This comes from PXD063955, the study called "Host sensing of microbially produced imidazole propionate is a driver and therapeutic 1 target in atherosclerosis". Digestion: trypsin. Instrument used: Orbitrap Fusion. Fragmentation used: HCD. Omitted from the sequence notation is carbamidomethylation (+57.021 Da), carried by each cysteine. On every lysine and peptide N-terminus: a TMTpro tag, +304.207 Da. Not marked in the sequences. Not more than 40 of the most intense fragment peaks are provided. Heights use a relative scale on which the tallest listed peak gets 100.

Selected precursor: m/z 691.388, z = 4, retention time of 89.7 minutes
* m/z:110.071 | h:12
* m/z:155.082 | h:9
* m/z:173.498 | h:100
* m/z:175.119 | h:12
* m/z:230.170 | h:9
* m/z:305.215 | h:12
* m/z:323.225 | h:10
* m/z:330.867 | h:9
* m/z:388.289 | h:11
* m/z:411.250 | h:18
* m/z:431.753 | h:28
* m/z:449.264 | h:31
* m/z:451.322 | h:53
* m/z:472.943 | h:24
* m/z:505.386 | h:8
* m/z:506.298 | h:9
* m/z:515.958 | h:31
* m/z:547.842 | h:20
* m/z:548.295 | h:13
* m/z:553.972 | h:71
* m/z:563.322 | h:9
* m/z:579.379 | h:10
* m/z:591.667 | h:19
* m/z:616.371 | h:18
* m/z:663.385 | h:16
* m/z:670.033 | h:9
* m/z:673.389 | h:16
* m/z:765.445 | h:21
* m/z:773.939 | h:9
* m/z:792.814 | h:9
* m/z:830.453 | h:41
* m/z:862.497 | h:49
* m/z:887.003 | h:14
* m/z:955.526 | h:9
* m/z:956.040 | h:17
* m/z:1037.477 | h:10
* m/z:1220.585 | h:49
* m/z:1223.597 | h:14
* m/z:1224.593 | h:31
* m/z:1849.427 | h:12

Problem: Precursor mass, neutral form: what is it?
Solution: 2761.523 Da, which is the difference m/z − 1.00728 multiplied by 4.

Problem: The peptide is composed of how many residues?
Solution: Its length is 16 residues.

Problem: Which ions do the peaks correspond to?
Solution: 451.322 = y1, 579.379 = y2, 765.445 = y4, 862.497 = y5, 431.753 = y5 2+, 547.842 = b4 2+, 616.371 = b5 2+, 411.250 = b5 3+, 673.389 = b6 2+, 449.264 = b6 3+, 472.943 = b7 3+, 515.958 = b8 3+, 830.453 = b9 2+, 553.972 = b9 3+, 887.003 = b10 2+, 591.667 = b10 3+, 155.082 = int(PG), 110.071 = H immonium, 305.215 = intact tag

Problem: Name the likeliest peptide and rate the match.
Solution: EDKIHNAENIQPGEQK
Estimated probability: 99%

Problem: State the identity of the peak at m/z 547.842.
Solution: The identity of the m/z 547.842 peak is b4 2+: the first 4 residues (EDKI), charge 2+.

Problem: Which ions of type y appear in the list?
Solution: y1, y2, y4 and y5.

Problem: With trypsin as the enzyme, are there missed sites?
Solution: The peptide has 1, after K3.